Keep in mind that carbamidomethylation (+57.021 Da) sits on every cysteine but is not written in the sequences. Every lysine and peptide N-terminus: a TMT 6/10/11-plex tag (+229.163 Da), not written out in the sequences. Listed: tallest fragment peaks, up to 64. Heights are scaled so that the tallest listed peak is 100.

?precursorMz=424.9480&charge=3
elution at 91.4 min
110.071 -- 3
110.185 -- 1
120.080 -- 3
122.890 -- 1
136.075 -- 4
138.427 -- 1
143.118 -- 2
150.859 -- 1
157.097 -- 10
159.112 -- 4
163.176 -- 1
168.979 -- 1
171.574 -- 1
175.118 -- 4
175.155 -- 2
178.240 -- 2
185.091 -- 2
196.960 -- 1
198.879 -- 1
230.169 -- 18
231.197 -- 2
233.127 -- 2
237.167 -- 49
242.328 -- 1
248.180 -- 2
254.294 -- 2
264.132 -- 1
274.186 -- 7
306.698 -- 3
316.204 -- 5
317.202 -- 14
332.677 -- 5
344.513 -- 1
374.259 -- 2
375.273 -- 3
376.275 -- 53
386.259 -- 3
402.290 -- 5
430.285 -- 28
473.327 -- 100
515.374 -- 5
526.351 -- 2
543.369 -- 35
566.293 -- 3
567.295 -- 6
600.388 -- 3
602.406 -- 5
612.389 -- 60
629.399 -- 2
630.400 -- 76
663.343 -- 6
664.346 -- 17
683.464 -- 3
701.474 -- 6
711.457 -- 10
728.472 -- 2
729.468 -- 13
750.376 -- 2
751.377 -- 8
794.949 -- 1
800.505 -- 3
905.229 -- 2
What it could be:
  SLLSVAPK 0.99
Theoretical neutral mass: 1271.8219 Da
Backbone bonds with an ion: 7 of 7
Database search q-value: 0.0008
Protein's organism: Felis catus
Termini: one end was not made by the enzyme
Order not fixed by the main ion series: none
What each peak is:
y1: 376.275
y2: 473.327
y2++: 237.167
b1: 317.202
b2: 430.285
b3: 543.369
b4: 630.400
b5: 729.468
b6: 800.505
y3-H2O: 526.351
b4-H2O: 612.389
b5-H2O: 711.457
a2: 402.290
a3: 515.374
a4: 602.406
a5: 701.474
cleaved tag: 230.169

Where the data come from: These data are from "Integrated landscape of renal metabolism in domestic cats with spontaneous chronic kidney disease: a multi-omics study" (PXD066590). Sample from Felis catus. Protein cleavage by trypsin. Mass spectrometer used: Orbitrap Fusion Lumos.